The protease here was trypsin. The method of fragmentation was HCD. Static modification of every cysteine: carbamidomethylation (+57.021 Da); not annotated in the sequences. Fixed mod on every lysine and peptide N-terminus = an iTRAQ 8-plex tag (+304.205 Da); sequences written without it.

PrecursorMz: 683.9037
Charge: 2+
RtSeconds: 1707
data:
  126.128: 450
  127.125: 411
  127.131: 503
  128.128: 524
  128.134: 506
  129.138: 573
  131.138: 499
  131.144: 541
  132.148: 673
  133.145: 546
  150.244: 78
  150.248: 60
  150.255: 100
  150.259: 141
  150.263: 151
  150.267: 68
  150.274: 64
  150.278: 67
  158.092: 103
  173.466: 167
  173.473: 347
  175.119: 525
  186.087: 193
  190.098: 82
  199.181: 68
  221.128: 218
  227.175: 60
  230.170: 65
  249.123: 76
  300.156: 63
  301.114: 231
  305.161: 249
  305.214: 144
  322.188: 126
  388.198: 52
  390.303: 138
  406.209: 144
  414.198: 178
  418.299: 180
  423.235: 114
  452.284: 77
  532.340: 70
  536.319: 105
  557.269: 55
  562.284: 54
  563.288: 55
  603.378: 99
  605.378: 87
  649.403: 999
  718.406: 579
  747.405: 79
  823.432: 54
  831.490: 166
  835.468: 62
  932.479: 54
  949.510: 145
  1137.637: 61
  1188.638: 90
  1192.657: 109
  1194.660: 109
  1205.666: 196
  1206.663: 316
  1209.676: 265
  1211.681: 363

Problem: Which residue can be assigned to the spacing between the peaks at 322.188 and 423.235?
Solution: The gap is 101.047, which matches threonine (T), residue mass 101.048.

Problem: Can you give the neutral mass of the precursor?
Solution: (m/z − 1.00728) × 2 = 1365.793 Da.

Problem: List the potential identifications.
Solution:
- INADIITFR (prob. 99%)

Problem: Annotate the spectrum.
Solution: y1-NH3+ (158.092) | y1+ (175.119) | internal ADI (300.156) | internal NAD (301.114) | y2-NH3+ (305.161) | whole tag (305.214) | y2+ (322.188) | a1+ (390.303) | y3-NH3+ (406.209) | internal NADI (414.198) | b1+ (418.299) | y3+ (423.235) | b2+ (532.340) | y4+ (536.319) | b3+ (603.378) | y5+ (649.403) | b4+ (718.406) | y6-NH3+ (747.405) | b5+ (831.490) | y7+ (835.468) | y8-NH3+ (932.479) | y8+ (949.510)

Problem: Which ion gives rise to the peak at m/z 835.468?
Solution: Ion y7+ is the peak at m/z 835.468: the last 7 residues (ADIITFR), charge 1+.

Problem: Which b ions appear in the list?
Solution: b1, b2, b3, b4 and b5.

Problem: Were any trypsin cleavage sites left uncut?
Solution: Missed sites: 0.

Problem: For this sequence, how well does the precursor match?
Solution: The error is +0.4 ppm, given a calculated m/z of 683.9034.